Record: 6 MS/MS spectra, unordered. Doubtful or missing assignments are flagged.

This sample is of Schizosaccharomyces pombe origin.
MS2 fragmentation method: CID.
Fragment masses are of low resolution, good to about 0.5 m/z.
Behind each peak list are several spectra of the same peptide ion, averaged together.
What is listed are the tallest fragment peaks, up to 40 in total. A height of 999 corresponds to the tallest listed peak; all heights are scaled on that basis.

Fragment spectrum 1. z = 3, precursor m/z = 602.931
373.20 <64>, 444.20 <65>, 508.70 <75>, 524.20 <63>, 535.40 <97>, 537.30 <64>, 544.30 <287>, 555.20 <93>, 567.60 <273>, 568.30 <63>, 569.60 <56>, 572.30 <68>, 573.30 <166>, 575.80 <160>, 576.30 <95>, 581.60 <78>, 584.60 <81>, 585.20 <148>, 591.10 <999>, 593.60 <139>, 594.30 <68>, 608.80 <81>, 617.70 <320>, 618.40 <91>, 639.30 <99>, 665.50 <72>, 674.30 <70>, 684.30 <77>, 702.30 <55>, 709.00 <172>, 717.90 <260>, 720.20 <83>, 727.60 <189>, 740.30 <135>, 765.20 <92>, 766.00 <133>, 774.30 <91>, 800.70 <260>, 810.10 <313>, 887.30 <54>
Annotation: 524.20 (y4+) | 639.30 (y5+ +D) | 740.30 (y6+ +T) | 887.30 (y7+ +M(ox)) | 444.20 (y7++) | 508.70 (y8++ +E) | 544.30 (y9++ +A) | 617.70 (y10++ +F) | 674.30 (y11++ +L) | 717.90 (y12++ +S) | 774.30 (y13++ +I) | 810.10 (y14++ +A) | 373.20 (b4+) | 573.30 (b6+ +SL) | 720.20 (b7+ +F) | 585.20 (b11++) | 702.30 (b7-H2O+) | 575.80 (b11-H2O++)
Suggested sequence: STAISLFAEM(ox)TDDDM(ox)K [almost certain]
Modified residues: oxidation on M10 and oxidation on M15
Chemical formula: C74H119N17O31S2
Protein: Elongation factor 2 (eft201, O14460)
Taxon: Schizosaccharomyces pombe

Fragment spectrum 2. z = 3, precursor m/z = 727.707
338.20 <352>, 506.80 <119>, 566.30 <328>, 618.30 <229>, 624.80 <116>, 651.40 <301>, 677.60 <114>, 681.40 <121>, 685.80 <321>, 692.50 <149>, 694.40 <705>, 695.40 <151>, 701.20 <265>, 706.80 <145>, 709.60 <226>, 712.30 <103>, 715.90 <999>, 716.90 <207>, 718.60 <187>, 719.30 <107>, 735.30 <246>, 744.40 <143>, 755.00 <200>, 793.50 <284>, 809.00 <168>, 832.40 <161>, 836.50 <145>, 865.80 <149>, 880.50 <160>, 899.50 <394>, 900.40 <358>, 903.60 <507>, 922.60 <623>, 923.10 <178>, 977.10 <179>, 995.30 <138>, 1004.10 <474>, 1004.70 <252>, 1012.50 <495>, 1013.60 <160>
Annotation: 338.20 (y2+ +YR) | 566.30 (y4+ +DL) | 694.40 (y5+ +Q) | 793.50 (y6+ +V) | 880.50 (y7+ +S) | 836.50 (y14++) | 899.50 (b8+) | 1012.50 (b9+ +I) | 506.80 (b9++) | 651.40 (b12++ +SDS) | 744.40 (b14++ +SV) | 865.80 (b16++ +QD) | 922.60 (b17++ +L) | 1004.10 (b18++ +Y) | 977.10 (y17-H2O++) | 685.80 (b13-H2O++) | 695.40 (y5+ M+1) | 1013.60 (b9+ M+1)
Suggested sequence: LPGLEFEIISDSSVQDLYR [highly likely]
Modified residues: none
Chemical formula: C98H153N23O33
Protein: Nucleolar protein 58 (nop58, Q9P7S7)
Taxon: Schizosaccharomyces pombe

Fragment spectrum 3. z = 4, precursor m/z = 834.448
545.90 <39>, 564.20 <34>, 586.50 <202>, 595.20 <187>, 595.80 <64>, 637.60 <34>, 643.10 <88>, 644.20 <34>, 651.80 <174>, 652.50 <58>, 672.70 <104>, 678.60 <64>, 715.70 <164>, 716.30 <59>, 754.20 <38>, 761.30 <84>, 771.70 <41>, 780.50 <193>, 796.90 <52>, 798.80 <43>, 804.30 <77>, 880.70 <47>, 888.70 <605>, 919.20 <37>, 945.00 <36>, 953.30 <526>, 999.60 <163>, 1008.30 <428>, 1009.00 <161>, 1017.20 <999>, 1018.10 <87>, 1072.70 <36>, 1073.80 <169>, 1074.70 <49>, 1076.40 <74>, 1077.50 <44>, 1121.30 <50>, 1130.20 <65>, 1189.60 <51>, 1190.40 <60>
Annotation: 888.70 (y15++) | 953.30 (y16++ +E) | 1017.20 (y17++ +Q) | 1073.80 (y18++ +I) | 1130.20 (y19++ +L) | 1076.40 (b9+) | 1189.60 (b10+ +L) | 651.80 (b11++ +I) | 780.50 (b13++ +QE) | 1008.30 (y17-H2O++) | 595.20 (b10++ or y5-NH3+) | 672.70 (y17-H2O+++ or y17-NH3+++) | 1077.50 (b9+ M+1)
Suggested sequence: SFLHSNYVQLIQESPNFLILQHNNLLPR [about even]

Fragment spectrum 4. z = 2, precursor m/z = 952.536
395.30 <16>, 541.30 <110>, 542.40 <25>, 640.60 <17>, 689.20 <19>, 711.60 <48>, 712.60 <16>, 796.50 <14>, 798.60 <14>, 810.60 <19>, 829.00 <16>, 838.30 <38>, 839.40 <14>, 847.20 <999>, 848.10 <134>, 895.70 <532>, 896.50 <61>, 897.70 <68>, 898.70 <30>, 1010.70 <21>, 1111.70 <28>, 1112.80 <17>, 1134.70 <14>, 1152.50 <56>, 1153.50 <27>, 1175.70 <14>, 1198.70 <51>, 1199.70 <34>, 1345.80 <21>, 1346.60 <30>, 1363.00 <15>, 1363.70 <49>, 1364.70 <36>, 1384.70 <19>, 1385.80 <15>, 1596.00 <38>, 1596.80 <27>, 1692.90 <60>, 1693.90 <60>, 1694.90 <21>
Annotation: 541.30 (y5+) | 711.60 (y7+ +AV) | 810.60 (y8+ +V) | 897.70 (y9+ +S) | 1010.70 (y10+ +I) | 1111.70 (y11+ +T) | 1198.70 (y12+ +S) | 1596.00 (y15+ +PNW) | 1692.90 (y16+ +P) | 847.20 (y16++) | 895.70 (y17++ +P) | 1363.70 (b13+) | 1345.80 (b13-H2O+) | 1346.60 (b13-NH3+) | 542.40 (y5+ M+1) | 712.60 (y7+ M+1) | 898.70 (y9+ M+1) | 1112.80 (y11+ M+1) | 1199.70 (y12+ M+1) | 1364.70 (b13+ M+1) | 1596.80 (y15+ M+1) | 1693.90 (y16+ M+1)
Suggested sequence: NPPPNWSTISVAVPILAK [almost certain]
Modified residues: none
Chemical formula: C89H142N22O24
Protein: Importin subunit alpha-2 (imp1, O94374)
Taxon: Schizosaccharomyces pombe

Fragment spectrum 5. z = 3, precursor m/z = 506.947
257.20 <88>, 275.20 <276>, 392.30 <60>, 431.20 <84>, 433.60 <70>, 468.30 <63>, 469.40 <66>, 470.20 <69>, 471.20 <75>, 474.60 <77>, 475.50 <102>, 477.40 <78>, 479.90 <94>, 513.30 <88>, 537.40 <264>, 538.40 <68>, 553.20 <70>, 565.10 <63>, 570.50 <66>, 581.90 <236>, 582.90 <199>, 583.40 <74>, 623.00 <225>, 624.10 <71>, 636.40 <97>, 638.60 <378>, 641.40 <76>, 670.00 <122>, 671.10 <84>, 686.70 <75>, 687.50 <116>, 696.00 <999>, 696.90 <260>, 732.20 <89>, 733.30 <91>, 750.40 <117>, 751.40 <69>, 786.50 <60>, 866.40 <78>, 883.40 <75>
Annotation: 275.20 (y2+ +KK) | 537.40 (y4+ +FD) | 636.40 (y5+ +V) | 750.40 (y6+ +N) | 475.50 (y8++ +AQ) | 581.90 (y11++ +GVG) | 638.60 (y12++ +I) | 696.00 (y13++ +D) | 513.30 (b5+) | 641.40 (b7+ +GA) | 883.40 (b9+ +QN) | 623.00 (b12++ +VFD) | 733.30 (y6-NH3+) | 866.40 (b9-NH3+) | 257.20 (y2-H2O+ or b5++) | 431.20 (y7-NH3++ or y7-H2O++) | 538.40 (y4+ M+1)
Suggested sequence: KDIGVGAQNVFDKK [almost certain]
Modified residues: none
Chemical formula: C67H111N19O21
Protein: Triosephosphate isomerase (tpi1, P07669)
Taxon: Schizosaccharomyces pombe

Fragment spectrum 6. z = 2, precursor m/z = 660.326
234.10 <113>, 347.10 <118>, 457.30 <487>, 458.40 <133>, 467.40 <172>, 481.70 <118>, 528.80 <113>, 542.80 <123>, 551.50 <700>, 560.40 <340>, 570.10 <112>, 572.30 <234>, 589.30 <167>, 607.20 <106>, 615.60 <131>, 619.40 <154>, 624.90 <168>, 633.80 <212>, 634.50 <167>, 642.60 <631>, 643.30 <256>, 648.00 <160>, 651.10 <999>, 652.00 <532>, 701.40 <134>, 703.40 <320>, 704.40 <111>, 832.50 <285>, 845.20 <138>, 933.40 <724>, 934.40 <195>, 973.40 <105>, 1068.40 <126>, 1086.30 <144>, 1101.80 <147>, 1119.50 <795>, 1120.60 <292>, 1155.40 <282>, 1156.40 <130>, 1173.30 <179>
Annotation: 234.10 (y2+ +SK) | 347.10 (y3+ +L) | 589.30 (y5+ +NQ) | 703.40 (y6+ +N) | 832.50 (y7+ +E) | 933.40 (y8+ +T) | 467.40 (y8++) | 1119.50 (y10+ +GE) | 560.40 (y10++) | 845.20 (b8+) | 973.40 (b9+ +Q) | 1086.30 (b10+ +L) | 1173.30 (b11+ +S) | 457.30 (y4-H2O+) | 572.30 (y5-NH3+) | 1068.40 (b10-H2O+) | 1155.40 (b11-H2O+) | 651.10 (prec-H2O++) | 458.40 (y4-H2O+ M+1) | 704.40 (y6+ M+1) | 934.40 (y8+ M+1) | 1120.60 (y10+ M+1) | 1156.40 (b11-H2O+ M+1)
Suggested sequence: SIGETENNQLSK [almost certain]
Modified residues: none
Chemical formula: C53H90N16O23
Protein: Uncharacterized transcriptional regulatory protein C1327.01c (SPAC1327.01c, Q1MTM9)
Taxon: Schizosaccharomyces pombe